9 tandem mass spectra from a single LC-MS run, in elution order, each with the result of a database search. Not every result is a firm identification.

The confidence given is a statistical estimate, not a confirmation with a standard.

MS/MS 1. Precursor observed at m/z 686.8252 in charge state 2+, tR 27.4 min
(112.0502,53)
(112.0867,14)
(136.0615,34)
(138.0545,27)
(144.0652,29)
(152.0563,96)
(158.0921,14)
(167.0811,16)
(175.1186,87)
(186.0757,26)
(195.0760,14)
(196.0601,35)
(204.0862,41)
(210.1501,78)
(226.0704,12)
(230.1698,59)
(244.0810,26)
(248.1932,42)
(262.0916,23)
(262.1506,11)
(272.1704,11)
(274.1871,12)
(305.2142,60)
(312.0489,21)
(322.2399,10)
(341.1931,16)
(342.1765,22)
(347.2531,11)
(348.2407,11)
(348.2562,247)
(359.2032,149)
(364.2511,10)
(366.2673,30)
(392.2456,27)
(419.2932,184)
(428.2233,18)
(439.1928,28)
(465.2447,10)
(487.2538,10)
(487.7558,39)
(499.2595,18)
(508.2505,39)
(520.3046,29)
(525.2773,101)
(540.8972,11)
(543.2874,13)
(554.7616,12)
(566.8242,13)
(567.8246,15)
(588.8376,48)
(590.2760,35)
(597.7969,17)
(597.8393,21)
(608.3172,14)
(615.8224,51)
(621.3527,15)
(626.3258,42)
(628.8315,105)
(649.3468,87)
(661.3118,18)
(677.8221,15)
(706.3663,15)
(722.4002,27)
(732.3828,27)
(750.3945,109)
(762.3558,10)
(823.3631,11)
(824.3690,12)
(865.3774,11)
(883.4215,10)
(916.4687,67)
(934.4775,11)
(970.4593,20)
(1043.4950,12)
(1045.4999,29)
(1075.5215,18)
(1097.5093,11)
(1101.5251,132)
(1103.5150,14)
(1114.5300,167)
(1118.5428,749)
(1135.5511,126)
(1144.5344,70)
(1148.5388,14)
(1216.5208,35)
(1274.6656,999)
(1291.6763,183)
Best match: (tmtpro)-SQETPS(ph)PSR
ID confidence: 0.98
Modifications: a TMTpro tag on the N-terminus and phosphorylation on S6
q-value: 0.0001
Protein: Zinc finger and SCAN domain-containing protein 20 (Zscan20, B2KFW1)
Explained peaks: 112.0867 -> imm R-NH3, 158.0921 -> y1-NH3, 175.1186 -> y1, 262.1506 -> y2, 305.2142 -> intact tag, 341.1931 -> y3-H2O, 342.1765 -> y3-NH3, 359.2032 -> y3, 364.2511 -> a1, 392.2456 -> b1, 428.2233 -> y4-H3PO4, 520.3046 -> b2, 525.2773 -> y5-H3PO4, 621.3527 -> a3, 626.3258 -> y6-H3PO4, 649.3468 -> b3, 677.8221 -> p-H2O(2+), 722.4002 -> a4, 732.3828 -> b4-H2O, 750.3945 -> b4, 883.4215 -> y8-H3PO4, 916.4687 -> b6-H3PO4

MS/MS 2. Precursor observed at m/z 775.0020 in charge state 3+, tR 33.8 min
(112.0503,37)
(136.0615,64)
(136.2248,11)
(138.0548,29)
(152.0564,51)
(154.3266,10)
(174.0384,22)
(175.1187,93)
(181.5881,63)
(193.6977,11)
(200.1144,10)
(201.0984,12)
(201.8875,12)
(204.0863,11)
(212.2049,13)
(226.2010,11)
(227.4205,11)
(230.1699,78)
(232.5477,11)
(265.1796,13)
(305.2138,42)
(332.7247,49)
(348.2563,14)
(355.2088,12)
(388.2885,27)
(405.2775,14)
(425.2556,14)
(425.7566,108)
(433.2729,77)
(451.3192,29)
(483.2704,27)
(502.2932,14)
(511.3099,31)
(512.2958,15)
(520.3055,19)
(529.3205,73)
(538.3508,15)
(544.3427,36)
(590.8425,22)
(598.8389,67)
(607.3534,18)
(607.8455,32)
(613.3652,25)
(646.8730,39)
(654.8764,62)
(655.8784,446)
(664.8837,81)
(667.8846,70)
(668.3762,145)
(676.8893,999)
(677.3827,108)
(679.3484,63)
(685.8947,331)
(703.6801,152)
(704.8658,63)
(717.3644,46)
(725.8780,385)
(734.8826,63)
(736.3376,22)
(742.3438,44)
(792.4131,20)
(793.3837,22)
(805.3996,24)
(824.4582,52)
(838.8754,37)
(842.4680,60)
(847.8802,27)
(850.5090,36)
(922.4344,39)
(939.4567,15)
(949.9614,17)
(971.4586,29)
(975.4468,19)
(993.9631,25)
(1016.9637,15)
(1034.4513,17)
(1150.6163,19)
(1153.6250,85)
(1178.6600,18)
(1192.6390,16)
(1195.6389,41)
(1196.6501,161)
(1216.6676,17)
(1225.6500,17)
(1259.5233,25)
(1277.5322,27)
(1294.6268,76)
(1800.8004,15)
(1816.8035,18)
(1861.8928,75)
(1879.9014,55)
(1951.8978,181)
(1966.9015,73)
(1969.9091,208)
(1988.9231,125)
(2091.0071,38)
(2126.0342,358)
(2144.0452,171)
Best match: (tmtpro)-QSS(ph)SEQC(cam)S(ph)DGEGRK(tmtpro)
ID confidence: 0.50
Close rivals: (tmtpro)-QSSS(ph)EQC(cam)S(ph)DGEGRK(tmtpro) - 0.30; none of these - 0.20
Explained peaks, taking the likeliest candidate: 305.2138 -> intact tag, 332.7247 -> y3(2+), 405.2775 -> a1, 425.7566 -> y5(2+), 433.2729 -> b1, 451.3192 -> y1, 483.2704 -> y6(2+), 502.2932 -> b2-H2O, 520.3055 -> b2, 742.3438 -> p-H3PO4(3+), 805.3996 -> b5-H3PO4, 850.5090 -> y5

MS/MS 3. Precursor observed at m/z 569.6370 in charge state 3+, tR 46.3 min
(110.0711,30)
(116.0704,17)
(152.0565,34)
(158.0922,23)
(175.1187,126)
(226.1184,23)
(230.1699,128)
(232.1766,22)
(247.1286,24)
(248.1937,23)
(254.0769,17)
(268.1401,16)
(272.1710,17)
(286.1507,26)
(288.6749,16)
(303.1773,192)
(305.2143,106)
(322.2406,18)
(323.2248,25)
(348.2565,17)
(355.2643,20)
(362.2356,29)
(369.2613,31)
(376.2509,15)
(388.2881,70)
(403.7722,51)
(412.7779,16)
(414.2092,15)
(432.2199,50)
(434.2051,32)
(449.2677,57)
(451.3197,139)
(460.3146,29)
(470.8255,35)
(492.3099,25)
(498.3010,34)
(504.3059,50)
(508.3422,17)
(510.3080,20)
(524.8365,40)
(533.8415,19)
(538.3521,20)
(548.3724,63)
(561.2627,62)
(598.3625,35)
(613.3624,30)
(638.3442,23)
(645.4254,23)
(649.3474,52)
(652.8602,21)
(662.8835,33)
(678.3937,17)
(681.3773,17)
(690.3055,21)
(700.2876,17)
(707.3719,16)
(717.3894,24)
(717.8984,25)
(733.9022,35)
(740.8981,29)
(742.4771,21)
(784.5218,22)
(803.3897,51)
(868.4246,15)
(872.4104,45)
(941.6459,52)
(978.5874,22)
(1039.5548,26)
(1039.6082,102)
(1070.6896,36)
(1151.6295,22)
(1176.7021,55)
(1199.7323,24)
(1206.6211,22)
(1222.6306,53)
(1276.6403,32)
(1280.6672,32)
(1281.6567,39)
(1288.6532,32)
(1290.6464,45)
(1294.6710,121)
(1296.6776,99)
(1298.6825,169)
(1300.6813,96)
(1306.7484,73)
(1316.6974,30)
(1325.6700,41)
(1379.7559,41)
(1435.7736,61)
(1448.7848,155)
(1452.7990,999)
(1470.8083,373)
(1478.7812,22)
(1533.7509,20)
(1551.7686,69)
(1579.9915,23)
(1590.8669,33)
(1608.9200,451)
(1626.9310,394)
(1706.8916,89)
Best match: (tmtpro)-K(tmtpro)S(ph)LEEEQR
ID confidence: 0.90
Modifications: a TMTpro tag on the N-terminus, a TMTpro tag on K1 and phosphorylation on S2
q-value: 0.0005
Protein: Rho guanine nucleotide exchange factor 7 (Arhgef7, Q9ES28)
Explained peaks: 158.0922 -> y1-NH3, 175.1187 -> y1, 286.1507 -> y2-NH3, 303.1773 -> y2, 305.2143 -> intact tag, 369.2613 -> b1(2+), 403.7722 -> b2-H3PO4(2+), 414.2092 -> y3-H2O, 432.2199 -> y3, 460.3146 -> b3-H3PO4(2+), 524.8365 -> b4-H3PO4(2+), 561.2627 -> y4, 638.3442 -> b5(2+), 690.3055 -> y5, 803.3897 -> y6, 872.4104 -> y7-H3PO4, 1306.7484 -> b6-H3PO4, 1706.8916 -> p

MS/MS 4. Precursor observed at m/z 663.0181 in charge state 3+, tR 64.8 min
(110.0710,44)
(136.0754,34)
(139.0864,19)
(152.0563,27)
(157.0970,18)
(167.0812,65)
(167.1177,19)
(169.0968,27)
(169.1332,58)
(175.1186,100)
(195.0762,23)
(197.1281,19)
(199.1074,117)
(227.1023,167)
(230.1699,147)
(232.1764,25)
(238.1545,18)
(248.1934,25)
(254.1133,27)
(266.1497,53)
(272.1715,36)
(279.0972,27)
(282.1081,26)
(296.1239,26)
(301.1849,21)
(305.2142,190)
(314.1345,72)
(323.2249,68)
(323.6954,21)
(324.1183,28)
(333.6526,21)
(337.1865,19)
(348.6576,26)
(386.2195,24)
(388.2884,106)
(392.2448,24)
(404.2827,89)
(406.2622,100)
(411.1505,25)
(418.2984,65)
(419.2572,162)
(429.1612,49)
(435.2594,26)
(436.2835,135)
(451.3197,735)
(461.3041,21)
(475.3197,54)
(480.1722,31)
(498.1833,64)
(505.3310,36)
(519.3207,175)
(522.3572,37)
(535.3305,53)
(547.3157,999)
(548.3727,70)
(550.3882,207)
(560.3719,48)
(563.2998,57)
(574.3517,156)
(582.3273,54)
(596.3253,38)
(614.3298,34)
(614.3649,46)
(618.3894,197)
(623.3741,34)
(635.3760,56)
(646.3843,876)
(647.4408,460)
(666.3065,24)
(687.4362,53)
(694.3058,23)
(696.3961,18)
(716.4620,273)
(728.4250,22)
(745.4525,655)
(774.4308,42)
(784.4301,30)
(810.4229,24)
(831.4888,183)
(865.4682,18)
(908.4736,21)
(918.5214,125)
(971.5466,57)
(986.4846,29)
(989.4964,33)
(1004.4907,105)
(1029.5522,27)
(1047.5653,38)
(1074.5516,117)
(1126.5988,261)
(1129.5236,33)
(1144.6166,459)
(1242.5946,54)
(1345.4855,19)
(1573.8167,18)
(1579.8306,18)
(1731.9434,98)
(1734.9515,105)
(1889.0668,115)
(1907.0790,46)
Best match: (tmtpro)-NQVVPESDS(ph)PVK(tmtpro)
ID confidence: 0.98
Modifications: a TMTpro tag on the N-terminus, phosphorylation on S9 and a TMTpro tag on K12
Protein: DNA ligase 1 (Lig1, P37913)
Explained peaks: 169.1332 -> int. VP-CO, 197.1281 -> int. VP, 199.1074 -> int. PE-CO, 227.1023 -> int. PE, 296.1239 -> int. PES-H2O, 305.2142 -> intact tag, 314.1345 -> int. PES, 419.2572 -> b1, 429.1612 -> int. PESD, 451.3197 -> y1, 519.3207 -> a2, 547.3157 -> b2, 550.3882 -> y2, 618.3894 -> a3, 646.3843 -> b3, 647.4408 -> y3, 716.4620 -> y4-H3PO4, 728.4250 -> b4-NH3, 745.4525 -> b4, 831.4888 -> y5-H3PO4, 918.5214 -> y6-H3PO4, 971.5466 -> b6, 1047.5653 -> y7-H3PO4, 1144.6166 -> y8-H3PO4, 1242.5946 -> y8

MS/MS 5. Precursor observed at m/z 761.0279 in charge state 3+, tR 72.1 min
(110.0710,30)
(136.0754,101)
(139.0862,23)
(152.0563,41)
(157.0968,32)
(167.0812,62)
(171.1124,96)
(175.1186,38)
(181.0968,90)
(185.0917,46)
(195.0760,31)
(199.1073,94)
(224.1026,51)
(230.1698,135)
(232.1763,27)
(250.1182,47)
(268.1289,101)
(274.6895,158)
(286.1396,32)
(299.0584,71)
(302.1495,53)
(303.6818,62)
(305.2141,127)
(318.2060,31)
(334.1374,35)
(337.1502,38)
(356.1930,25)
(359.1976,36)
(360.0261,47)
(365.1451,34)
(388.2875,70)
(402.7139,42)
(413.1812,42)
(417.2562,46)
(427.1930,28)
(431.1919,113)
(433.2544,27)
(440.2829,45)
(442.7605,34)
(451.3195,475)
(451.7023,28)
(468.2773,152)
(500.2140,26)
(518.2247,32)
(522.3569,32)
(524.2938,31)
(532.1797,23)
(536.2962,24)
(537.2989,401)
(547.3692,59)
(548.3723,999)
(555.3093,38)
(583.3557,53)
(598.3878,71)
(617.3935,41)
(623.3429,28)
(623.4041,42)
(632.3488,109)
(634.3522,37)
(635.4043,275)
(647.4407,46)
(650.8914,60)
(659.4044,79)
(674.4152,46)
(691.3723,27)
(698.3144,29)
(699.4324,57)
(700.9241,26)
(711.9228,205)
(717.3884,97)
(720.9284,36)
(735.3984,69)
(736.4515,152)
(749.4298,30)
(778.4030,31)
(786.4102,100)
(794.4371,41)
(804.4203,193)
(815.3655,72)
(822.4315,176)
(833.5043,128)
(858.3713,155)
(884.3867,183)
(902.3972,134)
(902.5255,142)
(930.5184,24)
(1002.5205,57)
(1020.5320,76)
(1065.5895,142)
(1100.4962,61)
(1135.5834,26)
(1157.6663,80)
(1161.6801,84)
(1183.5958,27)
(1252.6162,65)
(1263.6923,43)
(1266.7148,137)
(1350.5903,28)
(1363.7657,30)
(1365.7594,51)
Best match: (tmtpro)-YS(ph)PTSPTYS(ph)PTSPK(tmtpro)
ID confidence: 0.90
Modifications: a TMTpro tag on the N-terminus, phosphorylation on S2, phosphorylation on S9 and a TMTpro tag on K14
Protein: DNA-directed RNA polymerase II subunit RPB1 (Polr2a, P08775)
Explained peaks: 136.0754 -> imm Y, 157.0968 -> int. SP-CO, 167.0812 -> int. SP-H2O, 171.1124 -> int. PT-CO, 181.0968 -> int. PT-H2O, 185.0917 -> int. SP, 199.1073 -> int. PT, 268.1289 -> int. PTS-H2O, 274.6895 -> y2(2+), 286.1396 -> int. PTS, 305.2141 -> intact tag, 318.2060 -> y3(2+), 417.2562 -> y5(2+), 440.2829 -> a1, 451.3195 -> y1, 468.2773 -> b1, 537.2989 -> b2-H3PO4, 548.3723 -> y2, 617.3935 -> y3-H2O, 632.3488 -> y9-H3PO4(2+), 634.3522 -> b3-H3PO4, 635.4043 -> y3, 735.3984 -> b4-H3PO4, 736.4515 -> y4, 815.3655 -> b4-H2O, 822.4315 -> b5-H3PO4, 833.5043 -> y5, 902.3972 -> b5-H2O, 902.5255 -> y6-H3PO4, 1020.5320 -> b7-H3PO4, 1065.5895 -> y7-H3PO4, 1100.4962 -> b7-H2O, 1183.5958 -> b8-H3PO4, 1263.6923 -> y9-H3PO4, 1350.5903 -> b9-H3PO4

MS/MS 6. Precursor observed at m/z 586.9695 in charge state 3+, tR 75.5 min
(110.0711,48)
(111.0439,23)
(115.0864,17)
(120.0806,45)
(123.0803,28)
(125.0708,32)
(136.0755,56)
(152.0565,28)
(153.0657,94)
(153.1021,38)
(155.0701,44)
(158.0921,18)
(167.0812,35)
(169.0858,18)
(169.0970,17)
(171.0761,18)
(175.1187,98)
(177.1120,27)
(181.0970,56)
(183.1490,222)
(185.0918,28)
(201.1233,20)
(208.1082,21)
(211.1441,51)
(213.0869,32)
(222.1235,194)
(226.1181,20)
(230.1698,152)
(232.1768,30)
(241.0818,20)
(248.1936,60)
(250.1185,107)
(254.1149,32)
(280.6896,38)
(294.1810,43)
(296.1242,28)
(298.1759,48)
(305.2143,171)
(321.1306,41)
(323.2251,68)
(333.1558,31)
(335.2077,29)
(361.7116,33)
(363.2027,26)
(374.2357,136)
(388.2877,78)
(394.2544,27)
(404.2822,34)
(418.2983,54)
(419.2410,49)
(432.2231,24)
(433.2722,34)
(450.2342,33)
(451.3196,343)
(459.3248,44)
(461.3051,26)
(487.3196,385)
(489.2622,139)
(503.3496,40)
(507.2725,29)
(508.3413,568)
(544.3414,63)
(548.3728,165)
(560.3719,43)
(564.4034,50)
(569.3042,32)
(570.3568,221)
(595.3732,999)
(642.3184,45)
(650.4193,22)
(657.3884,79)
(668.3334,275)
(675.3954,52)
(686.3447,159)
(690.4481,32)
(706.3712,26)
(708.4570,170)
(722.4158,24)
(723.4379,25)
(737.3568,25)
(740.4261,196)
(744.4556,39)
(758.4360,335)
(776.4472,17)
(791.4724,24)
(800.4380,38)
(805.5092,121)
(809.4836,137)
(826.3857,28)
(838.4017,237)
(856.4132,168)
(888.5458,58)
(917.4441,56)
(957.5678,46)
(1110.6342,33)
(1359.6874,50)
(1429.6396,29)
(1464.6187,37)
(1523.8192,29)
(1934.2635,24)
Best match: (tmtpro)-S(ph)ITST(ph)PLSGK(tmtpro)
ID confidence: 0.98
Modifications: a TMTpro tag on the N-terminus, phosphorylation on S1, phosphorylation on T5 and a TMTpro tag on K10
Protein: Ankycorbin (Rai14, Q9EP71)
Explained peaks: 298.1759 -> int. PLS, 305.2143 -> intact tag, 394.2544 -> y5-H2O(2+), 451.3196 -> y1, 487.3196 -> b2-H3PO4, 508.3413 -> y2, 595.3732 -> y3, 668.3334 -> b3-H2O, 675.3954 -> b4-H3PO4, 686.3447 -> b3, 690.4481 -> y4-H2O, 708.4570 -> y4, 805.5092 -> y5, 856.4132 -> b5-H3PO4, 888.5458 -> y6-H3PO4

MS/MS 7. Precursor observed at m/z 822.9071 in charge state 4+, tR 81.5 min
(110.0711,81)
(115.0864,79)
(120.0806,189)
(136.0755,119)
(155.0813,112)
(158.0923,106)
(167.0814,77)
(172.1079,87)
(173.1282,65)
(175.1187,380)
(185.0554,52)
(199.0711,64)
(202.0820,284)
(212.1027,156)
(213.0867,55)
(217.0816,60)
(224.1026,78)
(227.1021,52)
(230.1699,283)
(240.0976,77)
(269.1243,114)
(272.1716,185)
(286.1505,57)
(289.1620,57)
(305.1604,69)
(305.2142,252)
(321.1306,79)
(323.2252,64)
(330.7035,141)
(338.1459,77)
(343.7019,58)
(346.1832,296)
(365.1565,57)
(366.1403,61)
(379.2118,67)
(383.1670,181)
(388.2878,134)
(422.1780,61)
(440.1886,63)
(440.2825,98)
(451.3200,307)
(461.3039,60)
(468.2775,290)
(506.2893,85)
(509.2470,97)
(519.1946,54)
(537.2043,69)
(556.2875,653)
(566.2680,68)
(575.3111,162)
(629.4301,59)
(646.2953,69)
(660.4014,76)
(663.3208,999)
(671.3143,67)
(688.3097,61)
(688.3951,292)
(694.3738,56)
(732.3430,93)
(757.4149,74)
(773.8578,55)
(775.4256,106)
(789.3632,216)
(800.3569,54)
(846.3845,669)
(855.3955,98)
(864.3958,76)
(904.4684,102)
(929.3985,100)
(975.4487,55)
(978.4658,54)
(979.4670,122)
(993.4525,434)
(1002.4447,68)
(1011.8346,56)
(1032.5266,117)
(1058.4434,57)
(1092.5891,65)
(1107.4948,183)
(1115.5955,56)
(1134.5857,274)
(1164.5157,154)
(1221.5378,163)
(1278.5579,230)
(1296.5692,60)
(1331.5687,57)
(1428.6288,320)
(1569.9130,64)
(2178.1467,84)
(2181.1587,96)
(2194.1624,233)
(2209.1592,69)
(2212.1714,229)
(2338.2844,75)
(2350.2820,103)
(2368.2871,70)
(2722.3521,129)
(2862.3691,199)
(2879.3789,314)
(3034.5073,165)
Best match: (tmtpro)-YPES(ph)NRTPVK(tmtpro)PSSVEEEDSFFR
ID confidence: 0.65
Close rivals: (tmtpro)-YPESNRT(ph)PVK(tmtpro)PSSVEEEDSFFR - 0.35
Protein: AF4/FMR2 family member 4 (Aff4, Q9ESC8)
Explained peaks, taking the likeliest candidate: 120.0806 -> imm F, 136.0755 -> imm Y, 158.0923 -> y1-NH3, 175.1187 -> y1, 305.1604 -> y2-NH3, 305.2142 -> intact tag, 440.2825 -> a1, 468.2775 -> b1, 556.2875 -> y4, 629.4301 -> int. PVK(tmtpro), 671.3143 -> y5, 694.3738 -> b3, 800.3569 -> y6, 929.3985 -> y7, 1058.4434 -> y8, 1134.5857 -> b7-H3PO4, 1331.5687 -> y11, 1428.6288 -> y12

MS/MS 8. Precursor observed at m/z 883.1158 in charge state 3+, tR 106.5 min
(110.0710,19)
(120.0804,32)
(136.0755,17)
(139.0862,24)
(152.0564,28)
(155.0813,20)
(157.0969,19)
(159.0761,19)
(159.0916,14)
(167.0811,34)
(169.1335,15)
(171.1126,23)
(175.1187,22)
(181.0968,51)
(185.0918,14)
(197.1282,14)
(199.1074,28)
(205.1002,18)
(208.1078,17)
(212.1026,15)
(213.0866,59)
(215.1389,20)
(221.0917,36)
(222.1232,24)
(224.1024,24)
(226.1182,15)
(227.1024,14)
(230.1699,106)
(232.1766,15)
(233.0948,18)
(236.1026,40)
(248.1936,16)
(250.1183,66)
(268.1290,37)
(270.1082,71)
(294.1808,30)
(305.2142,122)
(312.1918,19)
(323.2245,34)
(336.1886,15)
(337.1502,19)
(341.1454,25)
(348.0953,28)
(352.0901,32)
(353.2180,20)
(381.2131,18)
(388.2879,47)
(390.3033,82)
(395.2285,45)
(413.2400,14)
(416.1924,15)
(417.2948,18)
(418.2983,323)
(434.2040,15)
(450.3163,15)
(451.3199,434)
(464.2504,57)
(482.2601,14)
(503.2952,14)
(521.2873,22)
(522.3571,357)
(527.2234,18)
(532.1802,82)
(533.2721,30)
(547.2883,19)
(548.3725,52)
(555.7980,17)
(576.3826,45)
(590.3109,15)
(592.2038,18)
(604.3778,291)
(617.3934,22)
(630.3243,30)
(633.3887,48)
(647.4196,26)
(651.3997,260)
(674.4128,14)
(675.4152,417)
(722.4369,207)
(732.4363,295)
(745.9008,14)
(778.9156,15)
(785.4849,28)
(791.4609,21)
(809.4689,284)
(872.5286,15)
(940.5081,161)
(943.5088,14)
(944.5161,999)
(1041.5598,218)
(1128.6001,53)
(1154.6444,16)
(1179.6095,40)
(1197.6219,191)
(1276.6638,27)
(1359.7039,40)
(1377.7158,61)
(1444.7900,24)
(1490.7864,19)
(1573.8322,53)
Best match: (tmtpro)-LWAGPDPSS(ph)PTLTMSAEAK(tmtpro)
ID confidence: 0.90
Close rivals: (tmtpro)-LWAGPDPS(ph)SPTLTMSAEAK(tmtpro) - 0.05
Modifications: a TMTpro tag on the N-terminus, phosphorylation on S9 and a TMTpro tag on K19
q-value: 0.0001
Explained peaks, taking the likeliest candidate: 155.0813 -> int. GP, 157.0969 -> int. PS-CO, 159.0761 -> int. SA, 159.0916 -> imm W, 167.0811 -> int. PS-H2O, 171.1126 -> int. PT-CO, 181.0968 -> int. PT-H2O, 185.0918 -> int. PS, 197.1282 -> int. TL-H2O, 199.1074 -> int. PT, 205.1002 -> int. TM-CO, 213.0866 -> int. PD, 215.1389 -> int. TL, 226.1182 -> int. AGP, 233.0948 -> int. TM, 270.1082 -> int. GPD, 294.1808 -> int. PTL-H2O, 305.2142 -> intact tag, 312.1918 -> int. PTL, 341.1454 -> int. AGPD, 352.0901 -> int. PSS(ph), 390.3033 -> a1, 413.2400 -> int. PTLT, 418.2983 -> b1, 451.3199 -> y1, 521.2873 -> y7(2+), 522.3571 -> y2, 576.3826 -> a2, 604.3778 -> b2, 633.3887 -> y3-H2O, 647.4196 -> a3, 651.3997 -> y3, 675.4152 -> b3, 722.4369 -> y4, 732.4363 -> b4, 791.4609 -> y5-H2O, 809.4689 -> y5, 940.5081 -> y6, 944.5161 -> b6, 1041.5598 -> b7, 1128.6001 -> b8, 1154.6444 -> y8, 1197.6219 -> b9-H3PO4

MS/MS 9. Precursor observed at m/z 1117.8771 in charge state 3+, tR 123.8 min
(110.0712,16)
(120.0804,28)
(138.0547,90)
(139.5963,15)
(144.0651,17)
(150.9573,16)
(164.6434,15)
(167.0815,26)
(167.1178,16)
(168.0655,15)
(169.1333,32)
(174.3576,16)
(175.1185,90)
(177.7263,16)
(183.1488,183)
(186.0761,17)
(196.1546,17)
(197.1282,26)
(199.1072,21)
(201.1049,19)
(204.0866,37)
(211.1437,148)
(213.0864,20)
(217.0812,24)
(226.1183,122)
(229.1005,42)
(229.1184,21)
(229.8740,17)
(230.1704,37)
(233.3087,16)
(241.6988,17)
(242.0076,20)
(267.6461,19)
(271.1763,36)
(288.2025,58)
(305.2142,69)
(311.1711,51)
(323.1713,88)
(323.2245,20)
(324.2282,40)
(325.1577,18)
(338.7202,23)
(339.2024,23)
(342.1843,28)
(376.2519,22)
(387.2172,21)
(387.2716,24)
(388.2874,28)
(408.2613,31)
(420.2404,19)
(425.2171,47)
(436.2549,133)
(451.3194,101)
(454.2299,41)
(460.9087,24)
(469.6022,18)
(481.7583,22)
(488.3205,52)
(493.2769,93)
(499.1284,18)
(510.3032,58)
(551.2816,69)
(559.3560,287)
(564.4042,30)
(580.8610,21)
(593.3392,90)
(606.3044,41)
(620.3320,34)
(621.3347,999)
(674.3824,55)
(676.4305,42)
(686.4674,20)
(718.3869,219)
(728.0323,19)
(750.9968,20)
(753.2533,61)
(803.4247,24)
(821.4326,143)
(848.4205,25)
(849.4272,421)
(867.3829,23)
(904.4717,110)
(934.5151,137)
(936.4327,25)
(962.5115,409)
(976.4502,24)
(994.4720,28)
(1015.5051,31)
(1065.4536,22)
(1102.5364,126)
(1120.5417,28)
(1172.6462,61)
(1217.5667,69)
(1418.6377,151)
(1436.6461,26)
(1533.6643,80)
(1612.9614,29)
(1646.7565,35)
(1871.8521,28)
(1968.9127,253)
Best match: (tmtpro)-MGQPMLPILPPQLDSNDS(ph)ETEDATVLR
ID confidence: 0.90
Close rivals: (tmtpro)-MGQPMLPILPPQLDS(ph)NDSETEDATVLR - 0.05
Modifications: a TMTpro tag on the N-terminus and phosphorylation on S18
Protein: FK506-binding protein 15 (Fkbp15, Q6P9Q6)
Explained peaks, taking the likeliest candidate: 175.1185 -> y1, 183.1488 -> int. LP-CO, 201.1049 -> int. PM-CO, 211.1437 -> int. LP, 226.1183 -> int. QP, 229.1005 -> int. PM, 229.1184 -> int. LD, 271.1763 -> y2-NH3, 288.2025 -> y2, 305.2142 -> intact tag, 323.1713 -> int. PPQ, 324.2282 -> int. LPI, 339.2024 -> int. PQL, 342.1843 -> int. PML, 387.2716 -> y3, 408.2613 -> a1, 436.2549 -> b1, 454.2299 -> int. PQLD, 488.3205 -> y4, 493.2769 -> b2, 551.2816 -> int. PPQLD, 559.3560 -> y5, 593.3392 -> a3, 621.3347 -> b3, 674.3824 -> y6, 718.3869 -> b4, 803.4247 -> y7, 821.4326 -> a5, 849.4272 -> b5, 904.4717 -> y8, 934.5151 -> a6, 936.4327 -> y17-H3PO4(2+), 962.5115 -> b6, 1015.5051 -> y9-H2O, 1102.5364 -> y10-H3PO4, 1172.6462 -> b8, 1217.5667 -> y11-H3PO4, 1418.6377 -> y13-H3PO4, 1533.6643 -> y14-H3PO4, 1646.7565 -> y15-H3PO4, 1871.8521 -> y17-H3PO4, 1968.9127 -> y18-H3PO4

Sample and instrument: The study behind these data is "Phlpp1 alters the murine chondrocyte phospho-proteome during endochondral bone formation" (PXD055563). The origin of the sample is Mus musculus. Sample conditions: material: chondrocytes; extract: phosphopeptide enriched (Fe-NTA); fraction: 05. Protease used: trypsin. Instrument of acquisition: Orbitrap Fusion Lumos.